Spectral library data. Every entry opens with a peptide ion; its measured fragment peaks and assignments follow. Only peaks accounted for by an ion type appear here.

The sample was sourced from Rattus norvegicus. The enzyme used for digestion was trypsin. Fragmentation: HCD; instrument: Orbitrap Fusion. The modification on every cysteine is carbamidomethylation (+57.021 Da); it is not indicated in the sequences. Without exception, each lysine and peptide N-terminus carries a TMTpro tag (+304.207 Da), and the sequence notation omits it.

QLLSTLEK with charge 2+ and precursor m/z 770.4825
m/z 433.272, Int. 100 (b1);
m/z 451.319, Int. 70 (y1);
m/z 546.356, Int. 63 (b2);
m/z 659.440, Int. 52 (b3);
m/z 305.214, Int. 41 (tag ion);
m/z 881.526, Int. 38 (y5);
m/z 580.362, Int. 27 (y2);
m/z 746.472, Int. 26 (b4);
m/z 405.278, Int. 22 (a1);
m/z 693.446, Int. 22 (y3);
m/z 1107.693, Int. 21 (y7);
m/z 794.494, Int. 21 (y4);
m/z 994.609, Int. 19 (y6);
m/z 829.509, Int. 17 (b5-H2O);
m/z 1089.646, Int. 16 (b7);
m/z 960.604, Int. 16 (b6);
m/z 847.519, Int. 16 (b5);
m/z 518.362, Int. 15 (a2);
m/z 942.592, Int. 10 (b6-H2O);
m/z 631.446, Int. 10 (a3);
m/z 728.462, Int. 4 (b4-H2O)
Assignment confidence: 0.99

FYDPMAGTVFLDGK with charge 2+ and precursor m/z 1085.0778
m/z 730.372, Int. 100 (b3);
m/z 508.341, Int. 58 (y2);
m/z 452.282, Int. 40 (b1);
m/z 305.214, Int. 33 (tag ion);
m/z 451.319, Int. 22 (y1);
m/z 883.520, Int. 22 (y5);
m/z 424.287, Int. 19 (a1);
m/z 623.367, Int. 19 (y3);
m/z 615.345, Int. 15 (b2);
m/z 1439.788, Int. 14 (y11);
m/z 958.465, Int. 10 (b5);
m/z 736.452, Int. 10 (y4);
m/z 1029.502, Int. 8 (b6);
m/z 587.351, Int. 7 (a2);
m/z 1140.657, Int. 7 (y8);
m/z 930.472, Int. 5 (a5);
m/z 120.081, Int. 5 (immonium F);
m/z 982.588, Int. 5 (y6);
m/z 1187.575, Int. 4 (b8);
m/z 827.426, Int. 4 (b4);
m/z 1211.695, Int. 4 (y9);
m/z 458.206, Int. 4 (internal-PMAGT);
m/z 1286.642, Int. 3 (b9);
m/z 1169.557, Int. 3 (b8-H2O);
m/z 300.137, Int. 3 (internal-PMA);
m/z 1433.713, Int. 3 (b10);
m/z 201.105, Int. 3 (internal-PM-CO);
m/z 1421.777, Int. 2 (y11-H2O);
m/z 229.100, Int. 2 (internal-PM)
Assignment confidence: 0.99